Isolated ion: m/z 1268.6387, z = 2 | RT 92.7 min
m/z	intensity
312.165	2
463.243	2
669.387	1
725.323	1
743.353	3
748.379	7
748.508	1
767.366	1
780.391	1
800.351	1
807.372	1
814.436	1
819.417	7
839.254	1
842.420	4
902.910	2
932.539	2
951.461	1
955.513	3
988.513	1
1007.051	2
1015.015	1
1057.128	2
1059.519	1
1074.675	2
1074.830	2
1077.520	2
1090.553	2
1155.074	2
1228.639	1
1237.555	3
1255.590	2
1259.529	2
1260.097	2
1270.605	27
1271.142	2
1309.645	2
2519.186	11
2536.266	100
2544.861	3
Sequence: VQETGDIVISNAYVDLAPTSGTSAK - 90%
Calculated mass: 2535.2704 Da; Bonds covered: 8 of 24; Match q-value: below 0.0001; Protein's organism: Homo sapiens; Observed mass: 2535.263 Da
Peak labels:
748.379,y8
819.417,y9
1309.645,y13
1090.553,y22(2+)
1155.074,y23(2+)
743.353,b7
842.420,b8
955.513,b9
2536.266,parent

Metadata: The sample material stems from Homo sapiens. The sample: material: esophageal biopsy. Digestion was done with trypsin. For these measurements the instrument was timsTOF Pro 2.